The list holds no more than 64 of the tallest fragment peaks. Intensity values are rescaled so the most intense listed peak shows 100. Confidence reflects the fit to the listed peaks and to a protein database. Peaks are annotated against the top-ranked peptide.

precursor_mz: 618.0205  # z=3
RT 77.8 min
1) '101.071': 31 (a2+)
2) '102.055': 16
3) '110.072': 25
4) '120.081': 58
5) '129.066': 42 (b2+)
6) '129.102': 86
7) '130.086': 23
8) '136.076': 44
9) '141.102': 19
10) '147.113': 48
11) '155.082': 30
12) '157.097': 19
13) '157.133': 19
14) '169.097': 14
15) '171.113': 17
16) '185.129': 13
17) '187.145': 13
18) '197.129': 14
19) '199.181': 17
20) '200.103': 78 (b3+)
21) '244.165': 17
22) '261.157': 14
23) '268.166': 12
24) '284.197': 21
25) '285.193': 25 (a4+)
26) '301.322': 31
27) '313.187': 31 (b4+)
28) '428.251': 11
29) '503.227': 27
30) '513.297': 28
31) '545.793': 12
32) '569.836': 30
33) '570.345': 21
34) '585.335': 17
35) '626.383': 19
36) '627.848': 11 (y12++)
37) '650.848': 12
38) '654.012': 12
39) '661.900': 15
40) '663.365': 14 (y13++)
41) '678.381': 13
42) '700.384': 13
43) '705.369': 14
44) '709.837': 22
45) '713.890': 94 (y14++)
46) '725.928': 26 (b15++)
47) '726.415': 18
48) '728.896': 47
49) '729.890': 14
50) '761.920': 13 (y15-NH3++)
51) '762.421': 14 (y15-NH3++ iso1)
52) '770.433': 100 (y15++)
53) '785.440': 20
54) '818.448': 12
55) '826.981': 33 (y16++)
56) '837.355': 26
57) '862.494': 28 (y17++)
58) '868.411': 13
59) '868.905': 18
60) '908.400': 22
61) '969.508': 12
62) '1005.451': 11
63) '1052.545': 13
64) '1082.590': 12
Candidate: GAALITAVGVRLRGDPTNA
Match probability: 90%
Calculated monoisotopic mass: 1851.0326 Da
Error: +3.8 ppm
Explained intensity: 33%
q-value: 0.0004
Protein match: Hexokinase-1 (Hk1, P17710)
Organism: Mus musculus
Precursor neutral mass: 1851.040 Da

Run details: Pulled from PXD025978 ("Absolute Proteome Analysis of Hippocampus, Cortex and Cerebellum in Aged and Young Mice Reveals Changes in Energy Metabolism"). Organism: Mus musculus. Label-free total protein approach proteomics comparing young (1 month) and aged (22 month) mouse brains. Hippocampus, frontal cortex and cerebellum from five animals per age group were analysed to assess age-related changes in energy metabolism and neurotransmission proteins. Conditions of this sample: strain: C57BL/10J; extract: SDS lysate, MED FASP LysC and trypsin digest. Digestion of the proteins employed trypsin. The instrument was Q Exactive HF, and the fragmentation method was HCD.